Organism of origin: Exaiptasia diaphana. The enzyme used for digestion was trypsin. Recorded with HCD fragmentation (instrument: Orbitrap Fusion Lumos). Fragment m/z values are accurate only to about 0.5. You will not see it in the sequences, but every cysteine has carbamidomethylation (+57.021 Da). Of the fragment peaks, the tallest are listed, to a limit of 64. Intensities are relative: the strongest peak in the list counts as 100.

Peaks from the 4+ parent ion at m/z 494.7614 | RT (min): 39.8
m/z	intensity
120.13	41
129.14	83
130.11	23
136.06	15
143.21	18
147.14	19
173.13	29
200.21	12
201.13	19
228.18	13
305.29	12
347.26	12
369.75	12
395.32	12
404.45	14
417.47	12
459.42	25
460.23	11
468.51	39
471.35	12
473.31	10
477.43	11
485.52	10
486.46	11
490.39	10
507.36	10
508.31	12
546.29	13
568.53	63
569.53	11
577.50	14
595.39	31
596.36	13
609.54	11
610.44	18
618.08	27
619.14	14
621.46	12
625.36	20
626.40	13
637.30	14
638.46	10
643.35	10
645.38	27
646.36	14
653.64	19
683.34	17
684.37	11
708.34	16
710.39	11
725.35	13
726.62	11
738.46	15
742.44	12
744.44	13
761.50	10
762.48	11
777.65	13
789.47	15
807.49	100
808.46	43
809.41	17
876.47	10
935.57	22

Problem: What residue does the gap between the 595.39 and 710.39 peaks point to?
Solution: The two peaks differ by 115.00; this matches aspartate (D), residue mass 115.03.

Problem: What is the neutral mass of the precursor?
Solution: Applying (m/z − 1.00728) × 4 yields 1975.016 Da.

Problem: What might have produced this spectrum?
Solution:
* NNGHTFAVTVKPDTFSIK - 99%

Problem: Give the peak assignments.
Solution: y7 = 807.49 | y1-H2O = 129.14 | y10^2+ = 568.53 | y7 13C = 808.46 | imm. F = 120.13 | y8^2+ = 468.51 | y5 = 595.39 | y11^2+ = 618.08 | y8 = 935.57 | y12^2+ = 653.64 | a2 = 201.13 | y1 = 147.14 | y7-H2O = 789.47 | y7^2+ = 404.45 | y5 13C = 596.36 | b7-NH3 = 725.35 | y14^2+ = 777.65 | y3 = 347.26 | b7 = 742.44 | y6 = 710.39

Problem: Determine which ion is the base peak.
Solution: Peak m/z 807.49 -> y7: the last 7 residues (PDTFSIK), charge 1+.

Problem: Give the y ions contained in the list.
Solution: y1, y3, y5, y6, y7, y8, y10, y11, y12 and y14.

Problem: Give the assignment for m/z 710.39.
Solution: Assignment for m/z 710.39: y6, i.e. the last 6 residues (DTFSIK), charge 1+.